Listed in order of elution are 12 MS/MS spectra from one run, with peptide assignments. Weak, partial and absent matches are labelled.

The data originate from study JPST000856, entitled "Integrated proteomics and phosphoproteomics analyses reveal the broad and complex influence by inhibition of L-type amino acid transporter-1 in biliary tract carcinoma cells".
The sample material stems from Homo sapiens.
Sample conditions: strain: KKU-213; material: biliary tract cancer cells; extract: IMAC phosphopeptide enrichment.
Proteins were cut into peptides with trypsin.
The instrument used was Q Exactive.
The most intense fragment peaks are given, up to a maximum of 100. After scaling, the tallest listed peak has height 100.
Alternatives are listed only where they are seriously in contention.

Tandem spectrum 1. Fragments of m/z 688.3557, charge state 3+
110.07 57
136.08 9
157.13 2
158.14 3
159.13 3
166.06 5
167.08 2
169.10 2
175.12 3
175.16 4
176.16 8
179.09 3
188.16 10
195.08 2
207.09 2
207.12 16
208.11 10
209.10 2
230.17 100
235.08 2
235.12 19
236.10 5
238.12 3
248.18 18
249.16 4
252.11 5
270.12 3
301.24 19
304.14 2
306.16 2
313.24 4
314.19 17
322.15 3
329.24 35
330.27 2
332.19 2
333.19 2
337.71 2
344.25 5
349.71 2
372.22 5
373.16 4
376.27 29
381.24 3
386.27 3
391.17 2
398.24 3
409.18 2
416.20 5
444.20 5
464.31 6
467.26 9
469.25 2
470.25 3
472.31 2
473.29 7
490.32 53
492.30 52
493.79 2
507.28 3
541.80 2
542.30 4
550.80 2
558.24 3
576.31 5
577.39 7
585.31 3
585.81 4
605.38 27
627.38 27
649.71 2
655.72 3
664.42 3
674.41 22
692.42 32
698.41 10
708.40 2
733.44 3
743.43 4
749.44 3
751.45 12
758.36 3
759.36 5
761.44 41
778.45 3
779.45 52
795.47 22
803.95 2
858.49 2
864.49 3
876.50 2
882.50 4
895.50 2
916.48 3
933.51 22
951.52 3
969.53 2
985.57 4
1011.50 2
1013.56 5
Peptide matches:
- (tmt)-VYISSPHS(ph)SPAHNK(tmt) isolated at M+1 (90%)
- (tmt)-VYISSPHSS(ph)PAHNK(tmt) isolated at M+1 (10%)
The fragments leave the site open.
Modifications: a TMT 6/10/11-plex tag on the N-terminus, phosphorylation on S8 and a TMT 6/10/11-plex tag on K14 | Chemical formula: C83[13C]8H143N22[15N]2O28P | Protein's organism: Homo sapiens | Measured neutral mass: 2062.045 Da (M+1 peak)
Matched peaks for the leading candidate:
- 376.27: y1
- 490.32: y2
- 627.38: y3
- 314.19: y3++
- 698.41: y4
- 349.71: y4++
- 795.47: y5
- 398.24: y5++
- 882.50: y6
- 329.24: b1
- 492.30: b2
- 605.38: b3
- 692.42: b4
- 779.45: b5
- 876.50: b6
- 1013.56: b7
- 507.28: b7++
- 472.31: y2-H2O
- 473.29: y2-NH3
- 778.45: y5-NH3
- 864.49: y6-H2O
- 951.52: y7-H3PO4
- 674.41: b4-H2O
- 761.44: b5-H2O
- 858.49: b6-H2O
- 541.80: b8-H3PO4++
- 585.31: b9-H3PO4++
- 301.24: a1
- 464.31: a2
- 577.39: a3
- 664.42: a4
- 751.45: a5
- 985.57: a7
- 169.10: PA internal
- 207.12: PH-CO internal
- 209.10: AH internal
- 235.12: PH internal
- 252.11: HN internal
- 304.14: SPH-H2O internal
- 306.16: PAH internal
- 322.15: SPH internal
- 409.18: SSPH internal
- 110.07: H immonium
- 136.08: Y immonium
- 230.17: cleaved tag
- 542.30: b8-H3PO4++ iso1
- 585.81: b9-H3PO4++ iso1

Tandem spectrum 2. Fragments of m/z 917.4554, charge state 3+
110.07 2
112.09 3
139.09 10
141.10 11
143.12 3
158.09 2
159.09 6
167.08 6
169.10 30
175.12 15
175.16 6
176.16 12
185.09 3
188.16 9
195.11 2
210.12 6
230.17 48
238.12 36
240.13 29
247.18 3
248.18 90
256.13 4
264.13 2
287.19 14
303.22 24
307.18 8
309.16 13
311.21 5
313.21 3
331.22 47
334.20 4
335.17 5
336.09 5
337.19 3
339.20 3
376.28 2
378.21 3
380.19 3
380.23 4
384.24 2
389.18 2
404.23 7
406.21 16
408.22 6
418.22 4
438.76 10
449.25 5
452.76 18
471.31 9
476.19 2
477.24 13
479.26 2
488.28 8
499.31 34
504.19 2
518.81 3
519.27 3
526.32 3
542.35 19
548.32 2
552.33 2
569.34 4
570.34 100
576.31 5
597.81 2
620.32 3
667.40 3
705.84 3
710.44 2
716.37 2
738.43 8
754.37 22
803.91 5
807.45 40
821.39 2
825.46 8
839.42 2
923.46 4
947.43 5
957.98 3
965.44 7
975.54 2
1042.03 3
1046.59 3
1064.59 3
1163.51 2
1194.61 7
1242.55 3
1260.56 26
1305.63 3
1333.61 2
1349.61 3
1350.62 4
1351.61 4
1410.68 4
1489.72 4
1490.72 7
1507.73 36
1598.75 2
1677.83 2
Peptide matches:
- (tmt)-TPAAPASPAAVPSEGSGGSTT(ph)GWRAR isolated at M+2 (20%)
- (tmt)-TPAAPASPAAVPSEGSGGS(ph)TTGWRAR isolated at M+2 (20%)
- (tmt)-TPAAPASPAAVPSEGSGGST(ph)TGWRAR isolated at M+2 (20%)
- (tmt)-TPAAPAS(ph)PAAVPSEGSGGSTTGWRAR isolated at M+2 (15%)
The fragments leave the site open.
Measured neutral mass: 2749.344 Da (M+2 peak)
Matched peaks for the leading candidate:
- 175.12: y1
- 331.22: b1
- 499.31: b3
- 570.34: b4
- 667.40: b5
- 738.43: b6
- 825.46: b7
- 1064.59: b10
- 158.09: y1-NH3
- 384.24: y3-H2O
- 552.33: b4-H2O
- 807.45: b7-H2O
- 975.54: b9-H2O
- 1046.59: b10-H2O
- 303.22: a1
- 471.31: a3
- 542.35: a4
- 710.44: a6
- 238.12: PAS-H2O internal
- 240.13: PAA internal
- 256.13: PAS internal
- 337.19: PAAP internal
- 339.20: PAAV internal
- 408.22: PAAPA internal
- 112.09: R-NH3 immonium
- 159.09: W immonium
- 230.17: cleaved tag

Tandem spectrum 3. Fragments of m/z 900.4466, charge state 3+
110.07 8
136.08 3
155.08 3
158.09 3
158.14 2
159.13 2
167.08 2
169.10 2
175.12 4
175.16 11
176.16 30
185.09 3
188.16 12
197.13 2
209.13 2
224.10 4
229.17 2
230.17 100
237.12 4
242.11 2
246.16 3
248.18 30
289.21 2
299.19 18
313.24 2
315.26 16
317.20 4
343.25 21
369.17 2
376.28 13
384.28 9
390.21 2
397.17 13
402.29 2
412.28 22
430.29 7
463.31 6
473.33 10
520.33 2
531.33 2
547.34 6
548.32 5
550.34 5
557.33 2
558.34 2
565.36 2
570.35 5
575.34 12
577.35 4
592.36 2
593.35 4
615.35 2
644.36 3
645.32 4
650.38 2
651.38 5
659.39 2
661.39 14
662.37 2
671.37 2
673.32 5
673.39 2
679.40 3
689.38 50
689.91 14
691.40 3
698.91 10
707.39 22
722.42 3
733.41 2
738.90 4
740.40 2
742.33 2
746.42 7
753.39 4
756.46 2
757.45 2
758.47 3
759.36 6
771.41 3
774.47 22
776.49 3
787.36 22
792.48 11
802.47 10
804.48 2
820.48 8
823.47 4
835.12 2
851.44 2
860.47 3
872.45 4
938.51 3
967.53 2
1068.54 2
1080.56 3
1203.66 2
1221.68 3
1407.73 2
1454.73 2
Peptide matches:
- (tmt)-IPC(cam)K(tmt)S(ph)S(ph)PELEDTATSSK(tmt) isolated at M+2 (85%)
Modifications: a TMT 6/10/11-plex tag on the N-terminus, carbamidomethylation on C3, a TMT 6/10/11-plex tag on K4, phosphorylation on S5, phosphorylation on S6 and a TMT 6/10/11-plex tag on K17 | Chemical formula: C100[13C]12H190N23[15N]3O43P2S | Protein's organism: Homo sapiens | Measured neutral mass: 2698.318 Da (M+2 peak)
Matched peaks:
- 376.28: y1
- 463.31: y2
- 550.34: y3
- 651.38: y4
- 722.42: y5
- 823.47: y6
- 938.51: y7
- 787.36: y12++
- 343.25: b1
- 315.26: a1
- 230.17: cleaved tag

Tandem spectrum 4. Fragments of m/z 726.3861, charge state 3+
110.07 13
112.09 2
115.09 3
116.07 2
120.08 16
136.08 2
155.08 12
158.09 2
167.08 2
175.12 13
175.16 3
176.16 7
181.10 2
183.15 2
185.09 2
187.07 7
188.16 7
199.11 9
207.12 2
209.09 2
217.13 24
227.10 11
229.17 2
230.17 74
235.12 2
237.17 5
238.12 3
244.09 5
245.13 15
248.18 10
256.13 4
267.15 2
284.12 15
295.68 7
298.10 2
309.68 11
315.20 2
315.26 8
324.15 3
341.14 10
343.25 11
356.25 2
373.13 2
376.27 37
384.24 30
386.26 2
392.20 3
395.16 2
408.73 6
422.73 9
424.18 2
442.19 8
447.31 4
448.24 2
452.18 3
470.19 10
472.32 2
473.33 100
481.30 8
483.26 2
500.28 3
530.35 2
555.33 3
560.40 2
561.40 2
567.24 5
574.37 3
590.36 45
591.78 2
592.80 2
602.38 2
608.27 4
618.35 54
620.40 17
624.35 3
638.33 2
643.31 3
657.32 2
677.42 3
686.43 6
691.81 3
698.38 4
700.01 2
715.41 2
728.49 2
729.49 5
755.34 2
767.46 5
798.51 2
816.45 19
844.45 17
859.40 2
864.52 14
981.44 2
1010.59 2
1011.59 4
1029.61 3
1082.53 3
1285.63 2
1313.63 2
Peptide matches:
- (tmt)-PGPHPEPGEGEPFFPK(tmt) (99%)
Modifications: a TMT 6/10/11-plex tag on the N-terminus and a TMT 6/10/11-plex tag on K16 | Chemical formula: C97[13C]8H151N21[15N]2O27 | Protein's organism: Homo sapiens | Measured neutral mass: 2176.136 Da
Matched peaks:
- 376.27: y1
- 473.33: y2
- 237.17: y2++
- 620.40: y3
- 767.46: y4
- 864.52: y5
- 384.24: b2
- 481.30: b3
- 618.35: b4
- 309.68: b4++
- 715.41: b5
- 844.45: b6
- 422.73: b6++
- 592.80: b10++
- 1313.63: b11
- 657.32: b11++
- 602.38: y3-H2O
- 356.25: a2
- 590.36: a4
- 816.45: a6
- 1285.63: a11
- 155.08: GP internal
- 187.07: GE internal
- 199.11: PE-CO internal
- 207.12: PH-CO internal
- 209.09: PE-H2O internal
- 217.13: PF-CO internal
- 227.10: PE internal
- 235.12: PH internal
- 244.09: GEG internal
- 245.13: PF internal
- 284.12: EPG internal
- 324.15: PEP internal
- 341.14: PGEG internal
- 373.13: GEGE internal
- 392.20: PFF internal
- 470.19: PGEGE internal
- 567.24: PEPGEG internal
- 110.07: H immonium
- 120.08: F immonium
- 230.17: cleaved tag

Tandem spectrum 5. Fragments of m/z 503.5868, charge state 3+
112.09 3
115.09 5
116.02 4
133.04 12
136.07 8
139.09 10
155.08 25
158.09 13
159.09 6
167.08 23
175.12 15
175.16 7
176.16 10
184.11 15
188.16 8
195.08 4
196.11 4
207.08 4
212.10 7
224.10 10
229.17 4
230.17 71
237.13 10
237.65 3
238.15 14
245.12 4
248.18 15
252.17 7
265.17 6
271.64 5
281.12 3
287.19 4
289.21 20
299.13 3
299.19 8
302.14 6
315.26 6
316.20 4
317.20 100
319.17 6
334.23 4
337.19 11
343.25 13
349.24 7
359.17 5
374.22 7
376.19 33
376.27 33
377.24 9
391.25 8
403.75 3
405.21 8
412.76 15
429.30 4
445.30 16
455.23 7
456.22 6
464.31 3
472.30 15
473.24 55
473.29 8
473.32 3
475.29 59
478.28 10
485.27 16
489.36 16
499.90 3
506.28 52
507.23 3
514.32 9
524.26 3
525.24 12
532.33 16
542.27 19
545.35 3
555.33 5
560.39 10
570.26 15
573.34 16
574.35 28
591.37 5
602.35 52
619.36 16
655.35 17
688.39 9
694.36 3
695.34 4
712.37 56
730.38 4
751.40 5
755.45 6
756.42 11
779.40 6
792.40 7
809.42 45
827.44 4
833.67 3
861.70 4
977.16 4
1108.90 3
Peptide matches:
- (tmt)-SWVPGLS(ph)PGGSR (99%)
Modifications: a TMT 6/10/11-plex tag on the N-terminus and phosphorylation on S7 | Chemical formula: C61[13C]4H103N17[15N]O21P | Protein's organism: Homo sapiens | Measured neutral mass: 1507.739 Da
Matched peaks:
- 175.12: y1
- 319.17: y3
- 376.19: y4
- 473.24: y5
- 237.13: y5++
- 317.20: b1
- 602.35: b3
- 756.42: b5
- 158.09: y1-NH3
- 245.12: y2-NH3
- 302.14: y3-NH3
- 359.17: y4-NH3
- 455.23: y5-H2O
- 456.22: y5-NH3
- 542.27: y6-H3PO4
- 271.64: y6-H3PO4++
- 655.35: y7-H3PO4
- 712.37: y8-H3PO4
- 809.42: y9-H3PO4
- 405.21: y9-H3PO4++
- 485.27: b2-H2O
- 289.21: a1
- 475.29: a2
- 574.35: a3
- 155.08: PG internal
- 212.10: PGG internal
- 299.13: PGGS internal
- 112.09: R-NH3 immonium
- 159.09: W immonium
- 230.17: cleaved tag

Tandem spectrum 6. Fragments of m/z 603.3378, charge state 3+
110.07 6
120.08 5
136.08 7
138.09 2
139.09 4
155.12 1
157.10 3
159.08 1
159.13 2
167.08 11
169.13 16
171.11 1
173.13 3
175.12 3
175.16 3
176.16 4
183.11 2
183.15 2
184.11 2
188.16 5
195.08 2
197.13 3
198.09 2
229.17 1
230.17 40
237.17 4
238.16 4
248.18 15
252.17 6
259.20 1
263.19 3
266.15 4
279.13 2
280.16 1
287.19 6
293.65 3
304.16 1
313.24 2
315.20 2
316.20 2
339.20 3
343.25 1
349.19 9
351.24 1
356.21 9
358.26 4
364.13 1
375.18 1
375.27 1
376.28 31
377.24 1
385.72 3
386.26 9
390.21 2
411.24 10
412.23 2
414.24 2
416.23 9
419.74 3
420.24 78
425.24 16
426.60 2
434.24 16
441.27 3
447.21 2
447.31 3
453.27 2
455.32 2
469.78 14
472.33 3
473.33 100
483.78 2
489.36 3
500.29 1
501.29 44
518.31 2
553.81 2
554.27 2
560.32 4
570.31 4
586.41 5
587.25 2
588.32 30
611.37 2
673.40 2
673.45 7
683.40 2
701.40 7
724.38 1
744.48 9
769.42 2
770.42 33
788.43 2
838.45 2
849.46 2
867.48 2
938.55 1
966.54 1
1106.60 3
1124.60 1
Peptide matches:
- (tmt)-GVDSLS(ph)PVASLPK(tmt) (99%)
Modifications: a TMT 6/10/11-plex tag on the N-terminus, phosphorylation on S6 and a TMT 6/10/11-plex tag on K13 | Chemical formula: C72[13C]8H137N16[15N]2O26P | Protein's organism: Homo sapiens | Measured neutral mass: 1806.992 Da
Matched peaks:
- 376.28: y1
- 473.33: y2
- 237.17: y2++
- 586.41: y3
- 744.48: y5
- 287.19: b1
- 386.26: b2
- 501.29: b3
- 588.32: b4
- 701.40: b5
- 455.32: y2-H2O
- 570.31: b4-H2O
- 683.40: b5-H2O
- 770.42: b6-H3PO4
- 867.48: b7-H3PO4
- 966.54: b8-H3PO4
- 1124.60: b10-H3PO4
- 259.20: a1
- 358.26: a2
- 560.32: a4
- 159.08: AS internal
- 169.13: PV-CO internal
- 171.11: VA internal
- 197.13: PV internal
- 364.13: S(ph)PV internal
- 230.17: cleaved tag

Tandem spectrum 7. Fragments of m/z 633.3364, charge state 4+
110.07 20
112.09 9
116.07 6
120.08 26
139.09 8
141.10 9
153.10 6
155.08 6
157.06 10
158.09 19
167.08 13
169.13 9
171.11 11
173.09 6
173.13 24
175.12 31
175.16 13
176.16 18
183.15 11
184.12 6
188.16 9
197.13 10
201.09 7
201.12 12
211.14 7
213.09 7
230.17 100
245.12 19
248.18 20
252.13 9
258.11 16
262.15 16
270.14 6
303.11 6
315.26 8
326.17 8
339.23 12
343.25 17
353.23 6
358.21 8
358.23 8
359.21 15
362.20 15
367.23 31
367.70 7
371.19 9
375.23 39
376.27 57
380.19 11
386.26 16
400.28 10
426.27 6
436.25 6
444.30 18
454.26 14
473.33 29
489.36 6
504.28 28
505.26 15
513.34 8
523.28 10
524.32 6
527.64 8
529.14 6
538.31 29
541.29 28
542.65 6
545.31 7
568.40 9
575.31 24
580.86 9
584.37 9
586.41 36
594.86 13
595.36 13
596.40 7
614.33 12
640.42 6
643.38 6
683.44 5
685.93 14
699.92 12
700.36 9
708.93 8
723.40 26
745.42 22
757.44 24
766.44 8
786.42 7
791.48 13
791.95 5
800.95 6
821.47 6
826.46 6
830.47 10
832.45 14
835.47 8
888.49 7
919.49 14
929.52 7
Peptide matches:
- (tmt)-HSSIS(ph)PVRLPLN(deam)SSLGAELSR (90%)
Modifications: a TMT 6/10/11-plex tag on the N-terminus, phosphorylation on S5 and deamidation on N12 | Chemical formula: C103[13C]4H182N30[15N]O37P | Protein's organism: Homo sapiens | Measured neutral mass: 2529.316 Da
Matched peaks:
- 175.12: y1
- 262.15: y2
- 375.23: y3
- 504.28: y4
- 575.31: y5
- 745.42: y7
- 832.45: y8
- 919.49: y9
- 367.23: b1
- 184.12: b1++
- 454.26: b2
- 541.29: b3
- 158.09: y1-NH3
- 245.12: y2-NH3
- 358.21: y3-NH3
- 614.33: y6-H2O
- 436.25: b2-H2O
- 523.28: b3-H2O
- 723.40: b5-H3PO4
- 362.20: b5-H3PO4++
- 594.86: b9-H3PO4++
- 643.38: b10-H3PO4++
- 699.92: b11-H3PO4++
- 757.44: b12-H3PO4++
- 800.95: b13-H3PO4++
- 929.52: b16-H3PO4++
- 339.23: a1
- 426.27: a2
- 258.11: GAE internal
- 326.17: PLN(deam) internal
- 353.23: PVR internal
- 371.19: LGAE internal
- 110.07: H immonium
- 112.09: R-NH3 immonium
- 230.17: cleaved tag
- 595.36: b9-H3PO4++ iso1

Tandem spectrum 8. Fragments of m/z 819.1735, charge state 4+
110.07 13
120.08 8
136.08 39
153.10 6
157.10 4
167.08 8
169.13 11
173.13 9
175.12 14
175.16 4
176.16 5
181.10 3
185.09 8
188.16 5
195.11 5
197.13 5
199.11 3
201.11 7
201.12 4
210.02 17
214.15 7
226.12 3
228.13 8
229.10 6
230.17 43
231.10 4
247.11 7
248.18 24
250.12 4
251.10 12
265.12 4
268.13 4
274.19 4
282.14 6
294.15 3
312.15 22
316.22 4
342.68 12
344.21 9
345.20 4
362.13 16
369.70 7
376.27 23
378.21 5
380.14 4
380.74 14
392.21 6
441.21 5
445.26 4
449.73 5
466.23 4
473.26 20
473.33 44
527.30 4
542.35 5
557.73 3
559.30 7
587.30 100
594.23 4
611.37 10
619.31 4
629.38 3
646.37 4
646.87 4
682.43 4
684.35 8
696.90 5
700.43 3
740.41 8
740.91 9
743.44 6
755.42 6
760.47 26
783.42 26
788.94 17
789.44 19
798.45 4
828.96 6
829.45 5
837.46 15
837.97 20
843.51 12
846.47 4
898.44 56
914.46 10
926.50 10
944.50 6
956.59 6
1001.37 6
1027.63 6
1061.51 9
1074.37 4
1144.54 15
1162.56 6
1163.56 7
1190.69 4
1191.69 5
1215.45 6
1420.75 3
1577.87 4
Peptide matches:
- (tmt)-NENPVDYTVQIPPSTTYAIT(ph)PMK(tmt)R (98%)
Modifications: a TMT 6/10/11-plex tag on the N-terminus, phosphorylation on T20 and a TMT 6/10/11-plex tag on K23 | Chemical formula: C137[13C]8H232N33[15N]2O46PS | Protein's organism: Homo sapiens | Measured neutral mass: 3272.665 Da
Matched peaks:
- 175.12: y1
- 760.47: y4
- 380.74: y4++
- 344.21: b1
- 473.26: b2
- 587.30: b3
- 684.35: b4
- 783.42: b5
- 898.44: b6
- 1061.51: b7
- 1162.56: b8
- 743.44: y4-NH3
- 843.51: y5-H3PO4
- 956.59: y6-H3PO4
- 1027.63: y7-H3PO4
- 1190.69: y8-H3PO4
- 646.37: y9-H3PO4++
- 696.90: y10-H3PO4++
- 740.41: y11-H3PO4++
- 788.94: y12-H3PO4++
- 837.46: y13-H3PO4++
- 1144.54: b8-H2O
- 316.22: a1
- 445.26: a2
- 559.30: a3
- 755.42: a5
- 157.10: PS-CO internal
- 167.08: PS-H2O internal
- 169.13: PV-CO internal
- 173.13: TV-CO internal
- 185.09: PS internal
- 195.11: PP internal
- 197.13: PV internal
- 201.11: PM-CO internal
- 201.12: TV internal
- 228.13: VQ internal
- 229.10: PM internal
- 247.11: YT-H2O internal
- 265.12: YT internal
- 282.14: PPS internal
- 312.15: PVD internal
- 362.13: DYT-H2O internal
- 380.14: DYT internal
- 136.08: Y immonium
- 230.17: cleaved tag
- 646.87: y9-H3PO4++ iso1
- 740.91: y11-H3PO4++ iso1
- 789.44: y12-H3PO4++ iso1
- 837.97: y13-H3PO4++ iso1
- 1163.56: b8 iso1
- 1191.69: y8-H3PO4 iso1

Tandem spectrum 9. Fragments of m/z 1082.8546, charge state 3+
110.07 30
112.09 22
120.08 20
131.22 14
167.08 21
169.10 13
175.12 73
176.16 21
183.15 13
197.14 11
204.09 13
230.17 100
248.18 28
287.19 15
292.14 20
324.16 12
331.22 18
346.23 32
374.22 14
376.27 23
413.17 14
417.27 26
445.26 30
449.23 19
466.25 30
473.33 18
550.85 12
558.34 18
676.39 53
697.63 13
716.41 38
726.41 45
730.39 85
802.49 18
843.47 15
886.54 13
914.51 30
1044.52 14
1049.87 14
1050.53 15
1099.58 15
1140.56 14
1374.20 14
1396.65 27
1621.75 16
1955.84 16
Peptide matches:
- (tmt)-GSALGDLAPS(ph)RPPSFSPC(cam)PAEDLFPGHR isolated at M+2 (40%)
- (tmt)-GSALGDLAPSRPPSFS(ph)PC(cam)PAEDLFPGHR isolated at M+2 (25%)
- (tmt)-GSALGDLAPSRPPS(ph)FSPC(cam)PAEDLFPGHR isolated at M+2 (25%)
The fragments leave the site open.
Protein's organism: Homo sapiens | Measured neutral mass: 3245.542 Da (M+2 peak)
Matched peaks for the leading candidate:
- 175.12: y1
- 466.25: y4
- 726.41: y6
- 287.19: b1
- 374.22: b2
- 445.26: b3
- 558.34: b4
- 730.39: b6
- 843.47: b7
- 914.51: b8
- 449.23: y4-NH3
- 346.23: a2
- 417.27: a3
- 169.10: AP internal
- 292.14: PGH internal
- 413.17: PAED internal
- 110.07: H immonium
- 112.09: R-NH3 immonium
- 120.08: F immonium
- 230.17: cleaved tag

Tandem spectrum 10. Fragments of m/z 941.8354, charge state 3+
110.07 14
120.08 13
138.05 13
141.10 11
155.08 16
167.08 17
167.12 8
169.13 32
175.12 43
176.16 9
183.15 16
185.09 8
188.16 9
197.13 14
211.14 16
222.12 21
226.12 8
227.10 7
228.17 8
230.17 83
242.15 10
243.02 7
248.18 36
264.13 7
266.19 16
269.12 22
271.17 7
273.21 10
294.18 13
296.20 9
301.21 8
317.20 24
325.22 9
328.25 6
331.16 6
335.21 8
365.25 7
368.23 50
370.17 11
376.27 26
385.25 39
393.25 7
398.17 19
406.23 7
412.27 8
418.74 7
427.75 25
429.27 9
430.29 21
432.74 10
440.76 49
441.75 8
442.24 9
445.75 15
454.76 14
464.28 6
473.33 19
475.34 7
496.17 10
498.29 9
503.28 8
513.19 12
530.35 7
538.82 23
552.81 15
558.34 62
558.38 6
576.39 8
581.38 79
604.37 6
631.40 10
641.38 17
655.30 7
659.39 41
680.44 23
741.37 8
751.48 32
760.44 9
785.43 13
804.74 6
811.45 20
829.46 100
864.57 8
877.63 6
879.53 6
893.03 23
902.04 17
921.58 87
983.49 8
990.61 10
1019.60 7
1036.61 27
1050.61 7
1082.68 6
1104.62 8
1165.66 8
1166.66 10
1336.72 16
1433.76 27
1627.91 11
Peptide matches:
- (tmt)-SLQTTS(ph)PPVVAPGNEN(deam)GLAVPVPLR (90%)
Modifications: a TMT 6/10/11-plex tag on the N-terminus, phosphorylation on S6 and deamidation on N16 | Chemical formula: C119[13C]4H205N31[15N]O41P | Protein's organism: Homo sapiens | Measured neutral mass: 2822.484 Da
Matched peaks:
- 175.12: y1
- 385.25: y3
- 581.38: y5
- 680.44: y6
- 751.48: y7
- 864.57: y8
- 921.58: y9
- 1036.61: y10
- 1165.66: y11
- 1336.72: y13
- 1433.76: y14
- 317.20: b1
- 430.29: b2
- 558.34: b3
- 659.39: b4
- 760.44: b5
- 271.17: y2-NH3
- 368.23: y3-NH3
- 412.27: b2-H2O
- 641.38: b4-H2O
- 829.46: b6-H3PO4
- 530.35: a3
- 631.40: a4
- 155.08: PG internal
- 169.13: PV-CO internal
- 183.15: PL-CO internal
- 197.13: PV internal
- 211.14: PL internal
- 226.12: APG internal
- 242.15: LQ internal
- 269.12: PGN internal
- 294.18: PPV internal
- 296.20: PVV internal
- 331.16: QTT internal
- 393.25: PPVV internal
- 398.17: PGNE internal
- 464.28: PPVVA internal
- 513.19: PGNEN(deam) internal
- 230.17: cleaved tag
- 1166.66: y11 iso1

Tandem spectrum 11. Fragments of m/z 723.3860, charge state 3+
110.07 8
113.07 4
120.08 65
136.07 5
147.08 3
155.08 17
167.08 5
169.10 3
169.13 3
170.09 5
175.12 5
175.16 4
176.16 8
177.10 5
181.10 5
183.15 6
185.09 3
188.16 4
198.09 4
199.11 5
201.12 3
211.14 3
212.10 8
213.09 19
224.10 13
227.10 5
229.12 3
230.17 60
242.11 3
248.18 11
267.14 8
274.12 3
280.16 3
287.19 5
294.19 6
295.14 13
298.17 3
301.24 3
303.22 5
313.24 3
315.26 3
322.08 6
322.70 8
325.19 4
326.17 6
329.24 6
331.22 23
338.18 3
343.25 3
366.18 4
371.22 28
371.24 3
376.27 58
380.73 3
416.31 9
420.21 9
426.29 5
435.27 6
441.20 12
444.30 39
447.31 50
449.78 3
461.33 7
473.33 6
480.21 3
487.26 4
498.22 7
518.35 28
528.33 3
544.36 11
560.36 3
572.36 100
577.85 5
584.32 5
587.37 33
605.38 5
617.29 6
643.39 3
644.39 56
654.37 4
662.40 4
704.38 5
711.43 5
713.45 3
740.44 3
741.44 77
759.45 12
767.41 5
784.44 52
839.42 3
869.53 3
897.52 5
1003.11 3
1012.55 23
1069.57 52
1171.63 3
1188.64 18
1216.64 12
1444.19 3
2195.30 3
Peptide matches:
- (tmt)-TIQPDLN(deam)GFIPGS(ph)AAK(tmt) (90%)
Modifications: a TMT 6/10/11-plex tag on the N-terminus, deamidation on N7, phosphorylation on S13 and a TMT 6/10/11-plex tag on K16 | Chemical formula: C89[13C]8H157N20[15N]2O31P | Protein's organism: Homo sapiens | Measured neutral mass: 2167.136 Da
Matched peaks:
- 376.27: y1
- 447.31: y2
- 518.35: y3
- 839.42: y6
- 420.21: y6++
- 331.22: b1
- 444.30: b2
- 572.36: b3
- 784.44: b5
- 897.52: b6
- 1012.55: b7
- 1069.57: b8
- 1216.64: b9
- 587.37: y4-H3PO4
- 294.19: y4-H3PO4++
- 644.39: y5-H3PO4
- 322.70: y5-H3PO4++
- 741.44: y6-H3PO4
- 371.22: y6-H3PO4++
- 426.29: b2-H2O
- 767.41: b5-NH3
- 303.22: a1
- 416.31: a2
- 544.36: a3
- 869.53: a6
- 1188.64: a9
- 155.08: PG internal
- 183.15: IP-CO internal
- 185.09: PD-CO internal
- 201.12: DL-CO internal
- 211.14: IP internal
- 213.09: PD internal
- 229.12: DL internal
- 322.08: PGS(ph) internal
- 326.17: PDL internal
- 441.20: PDLN(deam) internal
- 498.22: PDLN(deam)G internal
- 120.08: F immonium
- 230.17: cleaved tag

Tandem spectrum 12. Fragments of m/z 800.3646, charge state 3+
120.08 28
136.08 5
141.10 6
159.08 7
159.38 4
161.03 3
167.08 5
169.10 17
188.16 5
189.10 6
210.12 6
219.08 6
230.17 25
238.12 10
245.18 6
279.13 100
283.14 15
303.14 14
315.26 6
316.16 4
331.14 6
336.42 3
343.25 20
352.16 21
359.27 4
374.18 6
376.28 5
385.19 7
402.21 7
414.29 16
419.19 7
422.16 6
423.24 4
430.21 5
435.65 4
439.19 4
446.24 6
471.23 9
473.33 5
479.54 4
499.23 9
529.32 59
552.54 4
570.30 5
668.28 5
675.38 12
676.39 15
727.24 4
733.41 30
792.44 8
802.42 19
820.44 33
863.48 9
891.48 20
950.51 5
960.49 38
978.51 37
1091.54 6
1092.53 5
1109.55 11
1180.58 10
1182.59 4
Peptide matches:
- (tmt)-LADFGSASMAS(ph)PANSFVGTPY (55%)
- (tmt)-LADFGSASMASPANSFVGT(ph)PY (35%)
- (tmt)-LADFGSASMASPANS(ph)FVGTPY (10%)
The fragments leave the site open.
Measured neutral mass: 2398.072 Da
Matched peaks for the leading candidate:
- 279.13: y2
- 343.25: b1
- 414.29: b2
- 529.32: b3
- 676.39: b4
- 733.41: b5
- 820.44: b6
- 891.48: b7
- 978.51: b8
- 1109.55: b9
- 1180.58: b10
- 419.19: y4-H2O
- 802.42: b6-H2O
- 960.49: b8-H2O
- 1091.54: b9-H2O
- 315.26: a1
- 792.44: a6
- 863.48: a7
- 950.51: a8
- 141.10: PA-CO internal
- 159.08: SA internal
- 169.10: PA internal
- 219.08: SM internal
- 283.14: PAN internal
- 120.08: F immonium
- 136.08: Y immonium
- 230.17: cleaved tag